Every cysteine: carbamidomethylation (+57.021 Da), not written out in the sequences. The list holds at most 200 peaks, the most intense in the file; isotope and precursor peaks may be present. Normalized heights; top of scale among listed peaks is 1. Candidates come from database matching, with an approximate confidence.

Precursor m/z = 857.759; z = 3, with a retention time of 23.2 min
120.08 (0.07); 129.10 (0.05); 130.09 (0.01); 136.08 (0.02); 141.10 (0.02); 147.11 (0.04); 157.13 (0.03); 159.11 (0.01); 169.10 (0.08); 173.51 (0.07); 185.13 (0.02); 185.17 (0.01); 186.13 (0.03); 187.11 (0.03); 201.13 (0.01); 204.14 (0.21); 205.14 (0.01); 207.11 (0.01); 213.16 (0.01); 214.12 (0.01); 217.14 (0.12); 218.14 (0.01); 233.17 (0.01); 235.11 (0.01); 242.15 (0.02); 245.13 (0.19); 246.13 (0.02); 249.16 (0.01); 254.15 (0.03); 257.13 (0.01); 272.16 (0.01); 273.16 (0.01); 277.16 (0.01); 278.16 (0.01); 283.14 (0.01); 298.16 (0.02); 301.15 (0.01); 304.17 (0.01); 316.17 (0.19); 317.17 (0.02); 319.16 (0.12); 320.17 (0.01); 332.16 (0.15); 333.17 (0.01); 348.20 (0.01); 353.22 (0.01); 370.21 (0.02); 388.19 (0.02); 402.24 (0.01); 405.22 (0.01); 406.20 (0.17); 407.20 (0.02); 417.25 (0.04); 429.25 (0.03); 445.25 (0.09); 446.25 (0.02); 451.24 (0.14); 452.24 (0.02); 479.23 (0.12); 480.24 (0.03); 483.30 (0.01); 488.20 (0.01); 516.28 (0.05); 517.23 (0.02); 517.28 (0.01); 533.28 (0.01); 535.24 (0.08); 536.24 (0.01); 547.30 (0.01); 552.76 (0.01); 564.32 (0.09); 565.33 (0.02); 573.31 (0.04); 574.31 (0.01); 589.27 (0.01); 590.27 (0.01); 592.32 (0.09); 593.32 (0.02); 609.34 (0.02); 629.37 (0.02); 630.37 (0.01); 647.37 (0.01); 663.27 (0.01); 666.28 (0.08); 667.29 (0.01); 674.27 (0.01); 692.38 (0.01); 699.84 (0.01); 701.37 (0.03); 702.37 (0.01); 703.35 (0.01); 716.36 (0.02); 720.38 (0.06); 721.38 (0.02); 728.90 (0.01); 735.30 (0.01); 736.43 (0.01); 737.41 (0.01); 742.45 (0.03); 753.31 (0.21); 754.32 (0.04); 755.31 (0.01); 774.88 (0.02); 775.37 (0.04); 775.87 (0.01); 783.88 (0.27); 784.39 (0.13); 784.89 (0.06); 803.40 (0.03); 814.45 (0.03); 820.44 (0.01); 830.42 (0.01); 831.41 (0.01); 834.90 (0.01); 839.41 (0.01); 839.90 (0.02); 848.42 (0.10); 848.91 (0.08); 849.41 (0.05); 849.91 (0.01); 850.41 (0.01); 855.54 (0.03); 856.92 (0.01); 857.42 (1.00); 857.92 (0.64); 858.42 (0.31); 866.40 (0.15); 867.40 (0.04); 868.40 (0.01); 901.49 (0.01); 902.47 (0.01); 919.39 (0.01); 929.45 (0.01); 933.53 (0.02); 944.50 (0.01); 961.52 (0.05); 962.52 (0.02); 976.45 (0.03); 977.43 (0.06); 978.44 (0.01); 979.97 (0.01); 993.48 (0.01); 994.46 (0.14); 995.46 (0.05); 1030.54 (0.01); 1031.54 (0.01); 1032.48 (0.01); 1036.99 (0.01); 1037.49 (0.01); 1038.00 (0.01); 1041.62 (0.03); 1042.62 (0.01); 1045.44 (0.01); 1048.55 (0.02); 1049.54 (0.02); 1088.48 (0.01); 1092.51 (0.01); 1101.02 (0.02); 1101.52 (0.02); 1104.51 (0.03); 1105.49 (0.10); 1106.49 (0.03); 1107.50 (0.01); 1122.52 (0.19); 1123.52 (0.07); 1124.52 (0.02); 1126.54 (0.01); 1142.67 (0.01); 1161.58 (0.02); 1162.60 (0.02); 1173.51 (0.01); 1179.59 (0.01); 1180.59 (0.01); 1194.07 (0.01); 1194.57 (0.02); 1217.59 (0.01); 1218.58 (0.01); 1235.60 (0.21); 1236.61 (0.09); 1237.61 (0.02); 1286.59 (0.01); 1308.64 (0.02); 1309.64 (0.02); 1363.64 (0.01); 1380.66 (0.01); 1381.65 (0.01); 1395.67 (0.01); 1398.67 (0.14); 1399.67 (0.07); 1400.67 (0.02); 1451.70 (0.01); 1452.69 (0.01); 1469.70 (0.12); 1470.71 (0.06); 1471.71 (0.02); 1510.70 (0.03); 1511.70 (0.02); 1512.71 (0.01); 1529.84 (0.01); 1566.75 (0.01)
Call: AISVGANTSAAQTLLQMDYKDDMK
Posterior probability: 60%
Other candidates: n/a
Observed mass: 2570.255 Da
Peak assignments:
y1-18	129.10
y1	147.11
a2	157.13
b3-18	254.15
y20^2 iso1	1101.52
y20^2	1101.02
Imm-Y	136.08
b2	185.13
y22^2 iso1	1194.57
y22^2	1194.07
b3	272.16
y1-17	130.09
y16^2	929.45
y2	278.16
y18^2 iso1	1037.49
y18^2	1036.99
y10	1286.59
b4-18	353.22
y17^2	979.97
y20-17^2	1092.51
y8	1045.44
y18^2 iso2	1038.00

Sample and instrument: Sample organism: Saccharomyces cerevisiae. Protein digestion was performed with trypsin. Tandem mass spectra were obtained by HCD.